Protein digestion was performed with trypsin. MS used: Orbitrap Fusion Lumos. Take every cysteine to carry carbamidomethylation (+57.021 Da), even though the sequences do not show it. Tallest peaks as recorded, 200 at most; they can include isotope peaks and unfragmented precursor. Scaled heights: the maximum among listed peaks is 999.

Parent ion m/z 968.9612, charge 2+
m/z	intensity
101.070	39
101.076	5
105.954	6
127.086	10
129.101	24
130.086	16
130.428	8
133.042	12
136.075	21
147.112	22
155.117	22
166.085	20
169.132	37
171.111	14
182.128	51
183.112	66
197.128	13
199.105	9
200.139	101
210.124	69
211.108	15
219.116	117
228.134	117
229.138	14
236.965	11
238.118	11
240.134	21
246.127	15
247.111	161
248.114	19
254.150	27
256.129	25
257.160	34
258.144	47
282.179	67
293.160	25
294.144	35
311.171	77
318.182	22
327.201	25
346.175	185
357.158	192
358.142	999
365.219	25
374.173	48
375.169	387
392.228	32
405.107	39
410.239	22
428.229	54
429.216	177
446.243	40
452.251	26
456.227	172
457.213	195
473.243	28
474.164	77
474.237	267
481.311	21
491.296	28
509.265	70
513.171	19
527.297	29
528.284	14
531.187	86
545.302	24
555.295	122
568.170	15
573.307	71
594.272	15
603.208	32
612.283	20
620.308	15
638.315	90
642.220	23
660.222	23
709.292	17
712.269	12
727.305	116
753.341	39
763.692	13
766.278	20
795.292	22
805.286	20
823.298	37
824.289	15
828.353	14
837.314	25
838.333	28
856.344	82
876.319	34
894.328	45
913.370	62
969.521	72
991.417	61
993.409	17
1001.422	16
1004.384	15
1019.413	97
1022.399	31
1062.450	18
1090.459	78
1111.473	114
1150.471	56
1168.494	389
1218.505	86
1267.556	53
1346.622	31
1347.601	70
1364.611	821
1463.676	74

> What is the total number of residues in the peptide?
Its length is 17 residues.

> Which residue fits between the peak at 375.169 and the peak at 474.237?
A difference of 99.068 is observed; it matches valine (V), residue mass 99.068.

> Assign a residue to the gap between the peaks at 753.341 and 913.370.
Between the peaks lies a gap of 160.029, matching cysteine (C) with carbamidomethylation, for which the residue mass is 160.031.

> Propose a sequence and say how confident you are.
1. QVM(+15.99)VVPVGPTCDEYAQK | 0.99

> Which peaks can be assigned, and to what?
mz,ion
101.070,a_1
129.101,y_1-H2O
130.086,y_1-NH3
133.042,immonium C(cam)
136.075,immonium Y
147.112,y_1
169.132,internal VP-CO
197.128,internal VP
200.139,a_2
210.124,b_2-H2O
211.108,b_2-NH3
219.116,internal VM(+15.99)-CO
228.134,b_2
229.138,b_2 iso1
238.118,internal GPT-H2O
247.111,internal VM(+15.99)
248.114,internal VM(+15.99) iso1
254.150,internal PVG
256.129,internal GPT
257.160,y_2-H2O
258.144,y_2-NH3
311.171,b_3-CH4SO
357.158,b_3-H2O
358.142,b_3-NH3
375.169,b_3
405.107,internal CDE
410.239,b_4-CH4SO
446.243,a_4
452.251,internal PVGPT
456.227,b_4-H2O
457.213,b_4-NH3
474.164,internal PTCD
474.237,b_4
509.265,y_4
555.295,b_5-H2O
568.170,internal CDEY
573.307,b_5
603.208,internal PTCDE
612.283,internal PVGPTC
620.308,y_5-H2O
638.315,y_5
753.341,y_6
913.370,y_7
1111.473,y_9
1150.471,y_10-H2O
1168.494,y_10
1267.556,y_11
1346.622,y_12-H2O
1347.601,y_12-NH3
1364.611,y_12
1463.676,y_13

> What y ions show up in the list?
y1, y4, y5, y6, y7, y9, y10, y11, y12 and y13.

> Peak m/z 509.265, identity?
The peak at m/z 509.265 comes from y_4, that is, the last 4 residues (YAQK), charge 1+.

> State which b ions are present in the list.
b2, b3, b4 and b5.

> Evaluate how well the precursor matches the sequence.
Calculated m/z: 968.9608; error: +0.4 ppm.